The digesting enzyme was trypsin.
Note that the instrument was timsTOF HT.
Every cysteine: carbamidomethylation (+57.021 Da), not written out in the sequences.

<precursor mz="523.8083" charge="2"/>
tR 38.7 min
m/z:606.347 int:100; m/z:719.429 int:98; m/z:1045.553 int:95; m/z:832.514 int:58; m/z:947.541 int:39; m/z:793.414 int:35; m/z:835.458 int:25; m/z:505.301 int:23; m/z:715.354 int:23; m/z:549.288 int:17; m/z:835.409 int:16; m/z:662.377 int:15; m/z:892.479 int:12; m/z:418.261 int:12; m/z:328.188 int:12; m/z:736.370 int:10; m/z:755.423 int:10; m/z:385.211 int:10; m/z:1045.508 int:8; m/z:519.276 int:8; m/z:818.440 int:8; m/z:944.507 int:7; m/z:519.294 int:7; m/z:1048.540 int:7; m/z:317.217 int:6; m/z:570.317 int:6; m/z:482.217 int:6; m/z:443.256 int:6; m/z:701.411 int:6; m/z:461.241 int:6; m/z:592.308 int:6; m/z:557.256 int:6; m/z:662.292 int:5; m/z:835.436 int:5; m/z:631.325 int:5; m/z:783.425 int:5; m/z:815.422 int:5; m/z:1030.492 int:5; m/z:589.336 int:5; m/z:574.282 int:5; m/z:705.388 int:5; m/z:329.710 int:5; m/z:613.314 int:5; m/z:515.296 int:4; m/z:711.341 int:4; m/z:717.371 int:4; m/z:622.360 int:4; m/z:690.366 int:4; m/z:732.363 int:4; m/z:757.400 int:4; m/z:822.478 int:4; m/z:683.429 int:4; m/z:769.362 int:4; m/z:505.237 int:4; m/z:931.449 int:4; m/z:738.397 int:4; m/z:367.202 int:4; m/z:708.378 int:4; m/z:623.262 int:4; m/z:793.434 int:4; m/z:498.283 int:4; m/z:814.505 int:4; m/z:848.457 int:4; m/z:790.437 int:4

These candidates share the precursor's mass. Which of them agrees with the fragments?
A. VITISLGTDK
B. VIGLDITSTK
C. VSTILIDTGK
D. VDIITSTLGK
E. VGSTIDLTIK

It is D, VDIITSTLGK. b and y ions that find a matching peak: 2 for A, 2 for B, 1 for C, 8 for D and 1 for E.

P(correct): 0.99
Identified fragments:
y(3): 317.217
b(3): 328.188
y(4): 418.261
y(5): 505.301
parent-NH3++: 515.296
y(6): 606.347
y(7)-H2O: 701.411
y(7): 719.429
y(8)-H2O: 814.505
y(8): 832.514
y(9): 947.541